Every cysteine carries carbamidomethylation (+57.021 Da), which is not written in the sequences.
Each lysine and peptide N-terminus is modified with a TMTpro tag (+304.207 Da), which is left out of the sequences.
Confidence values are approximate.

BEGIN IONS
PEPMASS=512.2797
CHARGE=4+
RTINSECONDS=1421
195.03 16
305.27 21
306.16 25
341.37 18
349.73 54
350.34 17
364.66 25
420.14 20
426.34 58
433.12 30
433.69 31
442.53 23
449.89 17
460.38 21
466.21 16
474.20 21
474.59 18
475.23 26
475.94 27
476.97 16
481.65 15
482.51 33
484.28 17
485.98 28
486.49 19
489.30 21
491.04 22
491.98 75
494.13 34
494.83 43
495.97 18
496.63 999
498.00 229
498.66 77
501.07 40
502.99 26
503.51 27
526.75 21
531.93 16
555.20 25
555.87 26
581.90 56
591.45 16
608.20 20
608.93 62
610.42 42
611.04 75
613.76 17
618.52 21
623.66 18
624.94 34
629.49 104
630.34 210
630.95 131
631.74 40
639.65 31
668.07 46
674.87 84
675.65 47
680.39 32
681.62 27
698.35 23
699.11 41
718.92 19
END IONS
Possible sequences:
1. QKEPAGESGQHNR: near certain, 99%
Chemical formula: C73[13C]14H142N24[15N]4O28 | Precursor mass error: -0.1 ppm | Bonds covered: 3 of 12 | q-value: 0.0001 | From protein: Rho GTPase-activating protein 24 (Arhgap24, Q8C4V1) | Protein positions: 515-527 | Protein's organism: Mus musculus | Observed mass: 2045.090 Da
Fragment ions: 426.34 = y3; 498.00 = b3++; 674.87 = b7++; 698.35 = y6

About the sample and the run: Biological source: Mus musculus. Sample conditions: material: retina; mixed conditions: nine mouse strains at 4, 12 and 18 months, both sexes, plus pooled carrier channel. Digested with trypsin. For these measurements the instrument was Orbitrap Eclipse and fragmentation was done by CID. Fragment masses are of low resolution, good to about 0.5 m/z.